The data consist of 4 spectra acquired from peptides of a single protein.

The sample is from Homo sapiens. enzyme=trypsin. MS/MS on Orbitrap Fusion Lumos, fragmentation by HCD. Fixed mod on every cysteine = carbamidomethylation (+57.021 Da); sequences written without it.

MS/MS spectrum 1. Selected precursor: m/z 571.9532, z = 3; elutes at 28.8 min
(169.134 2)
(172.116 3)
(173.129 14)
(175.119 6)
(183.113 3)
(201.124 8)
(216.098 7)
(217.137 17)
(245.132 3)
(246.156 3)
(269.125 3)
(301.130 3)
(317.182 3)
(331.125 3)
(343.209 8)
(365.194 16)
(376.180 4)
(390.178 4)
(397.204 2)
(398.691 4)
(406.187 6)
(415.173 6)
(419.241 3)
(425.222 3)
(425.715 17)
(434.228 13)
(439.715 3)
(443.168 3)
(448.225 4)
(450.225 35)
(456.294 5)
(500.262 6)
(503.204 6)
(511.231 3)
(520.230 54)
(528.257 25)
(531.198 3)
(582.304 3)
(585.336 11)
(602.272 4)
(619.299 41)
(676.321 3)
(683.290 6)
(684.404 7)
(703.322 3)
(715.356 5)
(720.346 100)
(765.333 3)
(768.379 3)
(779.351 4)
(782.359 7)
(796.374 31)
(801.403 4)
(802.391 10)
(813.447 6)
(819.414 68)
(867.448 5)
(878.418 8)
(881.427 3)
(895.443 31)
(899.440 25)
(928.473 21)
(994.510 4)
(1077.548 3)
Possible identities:
  INHYPNGVVTVNCAR (confidence 99%)
Assignments:
int(VT-CO) 173.129
y1 175.119
int(VT-H2O) 183.113
int(VT) 201.124
y2 246.156
int(PNG) 269.125
int(HY) 301.130
b3 365.194
b7-NH3(2+) 390.178
b7(2+) 398.691
y3 406.187
int(NHY) 415.173
b8-NH3(2+) 439.715
b8(2+) 448.225
a4 500.262
y4-NH3 503.204
b4-NH3 511.231
y4 520.230
b4 528.257
y5-NH3 602.272
y5 619.299
y6-NH3 703.322
y6 720.346
a7 768.379
b7-NH3 779.351
b7 796.374
y7-H2O 801.403
y7-NH3 802.391
y7 819.414
a8 867.448
b8-NH3 878.418
b8 895.443
b9 994.510
b10-H2O 1077.548

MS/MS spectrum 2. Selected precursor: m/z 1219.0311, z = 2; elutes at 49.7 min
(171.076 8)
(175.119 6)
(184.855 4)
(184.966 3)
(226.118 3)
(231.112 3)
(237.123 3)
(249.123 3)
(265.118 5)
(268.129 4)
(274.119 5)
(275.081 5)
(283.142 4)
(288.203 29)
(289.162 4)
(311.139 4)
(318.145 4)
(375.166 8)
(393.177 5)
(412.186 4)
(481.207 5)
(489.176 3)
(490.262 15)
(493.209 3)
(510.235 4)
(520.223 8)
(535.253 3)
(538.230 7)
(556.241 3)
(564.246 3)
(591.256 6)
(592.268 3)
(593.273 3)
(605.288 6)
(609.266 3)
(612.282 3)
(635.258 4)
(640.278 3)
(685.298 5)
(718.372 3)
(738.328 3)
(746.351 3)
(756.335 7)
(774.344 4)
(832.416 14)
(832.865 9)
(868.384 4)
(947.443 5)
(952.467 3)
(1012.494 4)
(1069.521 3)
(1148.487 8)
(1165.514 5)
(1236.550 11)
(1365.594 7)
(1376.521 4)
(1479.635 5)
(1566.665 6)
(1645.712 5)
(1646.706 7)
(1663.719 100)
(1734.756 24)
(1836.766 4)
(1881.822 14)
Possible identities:
  GSFTYFAPSNEAW[+31.9898]DNLDSDIR (confidence 90%)
Assignments:
y1 175.119
int(FT-H2O) 231.112
int(TY-CO) 237.123
int(FT) 249.123
int(TY) 265.118
b3-H2O 274.119
int(YF-CO) 283.142
y2 288.203
int(YF) 311.139
b4-H2O 375.166
b4 393.177
int(FTY) 412.186
y4 490.262
b5-H2O 538.230
b5 556.241
y5 605.288
b6-H2O 685.298
y6 718.372
a7 746.351
b7-H2O 756.335
b7 774.344
y7 832.416
y8 947.443
y9-NH3 1148.487
y9 1165.514
y10 1236.550
y11 1365.594
y12 1479.635
y13 1566.665
y14-H2O 1645.712
y14-NH3 1646.706
y14 1663.719
y15 1734.756
y16 1881.822

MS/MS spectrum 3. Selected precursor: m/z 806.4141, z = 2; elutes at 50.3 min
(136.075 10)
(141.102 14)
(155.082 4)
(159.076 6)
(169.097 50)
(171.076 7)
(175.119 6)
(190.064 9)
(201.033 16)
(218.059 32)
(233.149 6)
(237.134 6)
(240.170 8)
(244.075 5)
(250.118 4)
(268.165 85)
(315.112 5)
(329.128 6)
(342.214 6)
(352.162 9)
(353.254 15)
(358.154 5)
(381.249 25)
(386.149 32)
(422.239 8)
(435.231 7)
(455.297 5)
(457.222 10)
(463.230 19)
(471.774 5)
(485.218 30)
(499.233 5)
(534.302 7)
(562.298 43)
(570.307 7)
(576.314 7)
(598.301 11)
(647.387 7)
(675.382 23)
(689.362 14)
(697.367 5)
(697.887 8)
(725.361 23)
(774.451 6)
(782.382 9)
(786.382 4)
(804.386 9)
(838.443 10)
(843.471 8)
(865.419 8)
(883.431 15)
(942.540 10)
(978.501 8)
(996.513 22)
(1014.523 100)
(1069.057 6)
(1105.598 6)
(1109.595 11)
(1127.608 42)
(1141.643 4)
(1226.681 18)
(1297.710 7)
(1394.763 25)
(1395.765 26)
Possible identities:
  GCPAVLPIDHVYGTL (confidence 99%)
Assignments:
immonium Y 136.075
int(PA-CO) 141.102
int(GT) 159.076
int(PA) 169.097
a2 190.064
b2 218.059
y2 233.149
int(HV) 237.134
int(PAV) 268.165
b3 315.112
int(CPA) 329.128
int(DHV) 352.162
a4 358.154
int(PAVL) 381.249
b4 386.149
a5 457.222
int(PIDH) 463.230
b5 485.218
int(PIDHV) 562.298
a6 570.307
b6 598.301
y6 689.362
y13(2+) 697.887
int(PIDHVY) 725.361
y7-H2O 786.382
y7 804.386
y9-H2O 996.513
y9 1014.523
y10-H2O 1109.595
y10 1127.608
y11 1226.681
y12 1297.710
y13 1394.763
y13 M+1 1395.765

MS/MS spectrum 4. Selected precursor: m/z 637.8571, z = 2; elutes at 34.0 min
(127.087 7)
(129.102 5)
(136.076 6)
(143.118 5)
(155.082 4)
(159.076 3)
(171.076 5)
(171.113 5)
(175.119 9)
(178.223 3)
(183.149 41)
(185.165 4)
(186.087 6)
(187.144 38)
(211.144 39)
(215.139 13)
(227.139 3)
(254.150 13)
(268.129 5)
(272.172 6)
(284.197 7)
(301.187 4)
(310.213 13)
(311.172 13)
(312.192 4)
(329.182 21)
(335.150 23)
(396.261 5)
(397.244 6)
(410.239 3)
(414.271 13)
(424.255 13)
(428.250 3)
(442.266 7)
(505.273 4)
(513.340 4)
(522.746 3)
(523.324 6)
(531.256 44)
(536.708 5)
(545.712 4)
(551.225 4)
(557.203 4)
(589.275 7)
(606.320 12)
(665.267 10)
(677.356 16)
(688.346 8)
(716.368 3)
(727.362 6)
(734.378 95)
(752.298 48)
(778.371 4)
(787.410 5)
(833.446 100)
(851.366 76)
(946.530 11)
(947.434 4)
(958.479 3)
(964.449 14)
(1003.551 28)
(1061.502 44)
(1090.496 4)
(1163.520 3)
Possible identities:
  GTLGIVGATTTQR (confidence 99%)
Assignments:
b2 159.076
y1 175.119
b3-H2O 254.150
int(LGI) 284.197
a4 301.187
b4-H2O 311.172
b4 329.182
a5 414.271
b5-H2O 424.255
b5 442.266
y4 505.273
b6-H2O 523.324
y5 606.320
y6 677.356
y7-H2O 716.368
y7 734.378
y8 833.446
y9 946.530
y10 1003.551

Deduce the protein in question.
Periostin (POSTN, Q15063).

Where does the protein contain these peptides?
GCPAVLPIDHVYGTL (91-105), GTLGIVGATTTQR (103-115), GSFTYFAPSNEAWDNLDSDIR (130-150), INHYPNGVVTVNCAR (196-210).

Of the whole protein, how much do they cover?
Coverage = 61/836 residues = 7%.